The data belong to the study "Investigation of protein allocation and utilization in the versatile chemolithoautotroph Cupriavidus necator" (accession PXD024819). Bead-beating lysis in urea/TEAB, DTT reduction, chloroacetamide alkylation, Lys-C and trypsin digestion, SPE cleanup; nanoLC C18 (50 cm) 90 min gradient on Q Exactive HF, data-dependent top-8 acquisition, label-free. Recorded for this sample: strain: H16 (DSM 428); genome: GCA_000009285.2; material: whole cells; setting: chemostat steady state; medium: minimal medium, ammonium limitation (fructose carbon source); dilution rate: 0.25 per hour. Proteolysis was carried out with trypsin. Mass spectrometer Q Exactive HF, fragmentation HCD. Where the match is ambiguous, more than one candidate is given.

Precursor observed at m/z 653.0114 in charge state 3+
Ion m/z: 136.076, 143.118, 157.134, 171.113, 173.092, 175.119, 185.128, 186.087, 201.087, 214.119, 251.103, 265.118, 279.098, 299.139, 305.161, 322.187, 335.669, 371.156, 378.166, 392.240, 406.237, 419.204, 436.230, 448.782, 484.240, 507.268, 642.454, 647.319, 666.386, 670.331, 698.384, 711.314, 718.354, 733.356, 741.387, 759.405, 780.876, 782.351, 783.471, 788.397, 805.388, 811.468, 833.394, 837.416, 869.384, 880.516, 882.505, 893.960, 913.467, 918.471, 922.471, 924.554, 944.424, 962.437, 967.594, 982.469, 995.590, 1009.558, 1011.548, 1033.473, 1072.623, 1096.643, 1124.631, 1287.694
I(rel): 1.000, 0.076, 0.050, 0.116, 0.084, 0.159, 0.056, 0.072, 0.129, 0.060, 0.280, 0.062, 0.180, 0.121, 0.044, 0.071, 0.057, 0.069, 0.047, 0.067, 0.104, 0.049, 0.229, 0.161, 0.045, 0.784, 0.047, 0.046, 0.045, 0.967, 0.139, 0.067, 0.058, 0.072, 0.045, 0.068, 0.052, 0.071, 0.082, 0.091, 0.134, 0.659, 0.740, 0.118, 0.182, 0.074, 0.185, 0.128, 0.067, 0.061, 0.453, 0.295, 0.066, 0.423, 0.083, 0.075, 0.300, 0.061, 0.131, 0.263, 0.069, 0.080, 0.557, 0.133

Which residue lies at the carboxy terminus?
Arginine (R).

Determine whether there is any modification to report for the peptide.
The answer is no.

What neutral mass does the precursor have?
It is 1956.012 Da, since (m/z − 1.00728) × 3 gives that value.

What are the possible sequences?
IGLLREEIAEYYANFR
Assignment confidence: confident, 99%
Could also be: n/a

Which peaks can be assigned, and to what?
136.076	Imm-Y
143.118	a(2)
157.134	IA-CO internal
171.113	b(2)
173.092	AE-CO internal
175.119	y(1)
185.128	IA internal
186.087	AN internal
201.087	AE internal
305.161	y(2)-NH3
322.187	y(2)
335.669	y(5) 2+
406.237	b(7) 2+
419.204	y(3)-NH3
436.230	y(3)
507.268	y(4)
670.331	y(5)
780.876	y(12) 2+
783.471	a(7)
811.468	b(7)
833.394	y(6)
837.416	y(13) 2+
893.960	y(14) 2+
913.467	y(15)-H2O 2+
922.471	y(15) 2+
924.554	b(8)
944.424	y(7)-H2O
962.437	y(7)
967.594	a(9)
995.590	b(9)
1033.473	y(8)
1096.643	a(10)
1124.631	b(10)
1287.694	b(11)